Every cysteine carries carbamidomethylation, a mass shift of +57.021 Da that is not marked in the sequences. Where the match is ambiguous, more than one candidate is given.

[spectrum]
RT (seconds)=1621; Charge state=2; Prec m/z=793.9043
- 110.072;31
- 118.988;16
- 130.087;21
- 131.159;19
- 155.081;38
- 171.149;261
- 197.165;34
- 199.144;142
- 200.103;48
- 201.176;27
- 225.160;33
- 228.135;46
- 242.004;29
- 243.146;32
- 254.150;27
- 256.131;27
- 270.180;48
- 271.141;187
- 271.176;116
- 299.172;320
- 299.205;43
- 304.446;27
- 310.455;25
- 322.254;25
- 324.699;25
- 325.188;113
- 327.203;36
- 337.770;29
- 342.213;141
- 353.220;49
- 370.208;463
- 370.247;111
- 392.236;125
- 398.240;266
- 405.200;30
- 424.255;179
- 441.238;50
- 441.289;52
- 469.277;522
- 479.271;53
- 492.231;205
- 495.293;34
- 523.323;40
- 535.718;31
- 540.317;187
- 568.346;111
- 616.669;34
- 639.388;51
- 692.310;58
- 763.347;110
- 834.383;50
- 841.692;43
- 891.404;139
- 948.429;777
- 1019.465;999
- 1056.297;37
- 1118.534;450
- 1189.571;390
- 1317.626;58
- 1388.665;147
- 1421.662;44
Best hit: VVAGAAVAGGAAAESEEK
Probability correct: 99%
Formula: C66H111N19O26 | Calculated monoisotopic mass: 1585.7948 Da | Intensity explained: 71% | Bond coverage: 13 of 17 | Protein: Large ribosomal subunit protein bL12 (rplL, P55834) | Protein's organism: Helicobacter pylori | Cleavage: one end was not made by the enzyme | Order not shown by the fragments: A13-E14, E16-K18
Explained peaks:
  130.087 y1-NH3
  171.149 a2
  199.144 b2
  200.103 int(AGA)
  228.135 int(VAG)
  270.180 b3
  271.141 int(AGAA)
  299.172 int(VAGA)
  327.203 b4
  370.247 a5
  398.240 b5
  405.200 y3
  469.277 b6
  492.231 y4
  568.346 b7
  639.388 b8
  692.310 y6
  763.347 y7
  834.383 y8
  891.404 y9
  948.429 y10
  1019.465 y11
  1118.534 y12
  1189.571 y13
  1317.626 y15
  1388.665 y16

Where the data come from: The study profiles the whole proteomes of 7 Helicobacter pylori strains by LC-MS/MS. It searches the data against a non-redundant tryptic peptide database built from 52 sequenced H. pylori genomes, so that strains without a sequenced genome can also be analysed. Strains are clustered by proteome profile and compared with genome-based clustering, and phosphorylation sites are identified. Experimental condition: organism: Helicobacter pylori. Protease: trypsin.